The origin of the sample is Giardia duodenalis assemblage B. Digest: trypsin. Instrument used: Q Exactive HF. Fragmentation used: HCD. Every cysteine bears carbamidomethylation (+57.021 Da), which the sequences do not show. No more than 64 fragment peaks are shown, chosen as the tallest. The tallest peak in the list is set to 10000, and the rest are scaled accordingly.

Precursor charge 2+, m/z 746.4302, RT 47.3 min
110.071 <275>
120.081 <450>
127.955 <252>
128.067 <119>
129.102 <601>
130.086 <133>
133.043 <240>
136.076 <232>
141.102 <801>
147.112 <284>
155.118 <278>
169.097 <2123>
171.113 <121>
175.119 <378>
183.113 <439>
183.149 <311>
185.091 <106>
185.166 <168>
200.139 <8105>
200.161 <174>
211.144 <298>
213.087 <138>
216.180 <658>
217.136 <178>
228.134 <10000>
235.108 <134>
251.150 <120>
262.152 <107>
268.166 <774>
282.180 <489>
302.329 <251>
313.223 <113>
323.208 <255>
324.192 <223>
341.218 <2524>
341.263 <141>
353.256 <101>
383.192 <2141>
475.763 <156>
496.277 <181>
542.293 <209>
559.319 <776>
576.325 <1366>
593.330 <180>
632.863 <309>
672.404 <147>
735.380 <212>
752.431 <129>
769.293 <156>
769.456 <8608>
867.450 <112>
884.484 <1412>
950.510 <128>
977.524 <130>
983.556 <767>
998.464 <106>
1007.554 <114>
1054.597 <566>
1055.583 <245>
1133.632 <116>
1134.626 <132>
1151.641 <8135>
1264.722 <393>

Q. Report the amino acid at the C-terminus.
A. R, arginine.

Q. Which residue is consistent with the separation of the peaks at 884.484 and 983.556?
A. They sit 99.072 apart, and that matches valine (V) (residue mass 99.068).

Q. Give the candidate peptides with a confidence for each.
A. NIIPAVDPLPSLSR, secure

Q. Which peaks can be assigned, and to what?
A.
m/z 228.134: b2
m/z 769.456: y7
m/z 1151.641: y11
m/z 200.139: a2
m/z 341.218: b3
m/z 383.192: int PAVD
m/z 169.097: int PA
m/z 884.484: y8
m/z 576.325: y11++
m/z 141.102: int PA-CO
m/z 559.319: y5
m/z 268.166: int PAV
m/z 983.556: y9
m/z 1054.597: y10
m/z 282.180: int IPA
m/z 1264.722: y12
m/z 175.119: y1
m/z 183.149: int IP-CO
m/z 632.863: y12++
m/z 211.144: int IP
m/z 323.208: b3-H2O
m/z 324.192: b3-NH3
m/z 542.293: y5-NH3
m/z 593.330: int PAVDPL
m/z 672.404: y6
m/z 213.087: int DP
m/z 1134.626: y11-H2O isotope
m/z 752.431: y7-NH3
m/z 171.113: int AV
m/z 1133.632: y11-H2O
m/z 313.223: a3
m/z 867.450: y8-NH3
m/z 262.152: y2
m/z 185.091: int PS

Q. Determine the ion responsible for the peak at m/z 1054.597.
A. The ion y10 gives the peak at m/z 1054.597; it corresponds to the last 10 residues (AVDPLPSLSR), charge 1+.